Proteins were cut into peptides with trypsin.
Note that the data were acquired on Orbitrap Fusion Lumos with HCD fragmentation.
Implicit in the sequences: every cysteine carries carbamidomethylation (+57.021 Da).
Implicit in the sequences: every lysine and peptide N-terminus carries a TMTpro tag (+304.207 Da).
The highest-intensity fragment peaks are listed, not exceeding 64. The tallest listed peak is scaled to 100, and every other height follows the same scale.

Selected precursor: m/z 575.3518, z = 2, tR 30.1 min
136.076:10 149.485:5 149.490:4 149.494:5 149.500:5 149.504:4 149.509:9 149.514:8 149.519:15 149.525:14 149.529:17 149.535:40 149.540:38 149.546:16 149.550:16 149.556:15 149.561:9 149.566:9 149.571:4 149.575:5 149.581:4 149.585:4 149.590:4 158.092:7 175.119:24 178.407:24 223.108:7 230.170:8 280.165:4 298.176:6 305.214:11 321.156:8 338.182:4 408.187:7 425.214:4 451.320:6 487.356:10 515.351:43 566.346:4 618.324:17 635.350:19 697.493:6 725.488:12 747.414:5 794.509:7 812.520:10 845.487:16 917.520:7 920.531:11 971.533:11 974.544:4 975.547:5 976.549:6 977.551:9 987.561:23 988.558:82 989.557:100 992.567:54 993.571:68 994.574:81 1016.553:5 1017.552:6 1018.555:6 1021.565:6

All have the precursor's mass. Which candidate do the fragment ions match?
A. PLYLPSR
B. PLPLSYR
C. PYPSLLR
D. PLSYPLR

The answer is B, PLPLSYR. Matched b and y ions by option: 3 for A, 7 for B, 1 for C and 3 for D.

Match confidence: 95%
Assignments: b2 at 515.351 | y1 at 175.119 | y5 at 635.350 | y5-17 at 618.324 | b4 at 725.488 | cleaved tag at 305.214 | immonium Y at 136.076 | b5 at 812.520 | a2 at 487.356 | y2-17 at 321.156 | y3-17 at 408.187 | y1-17 at 158.092 | b5-18 at 794.509 | a4 at 697.493 | y2 at 338.182 | y3 at 425.214 | parent-18(2+) at 566.346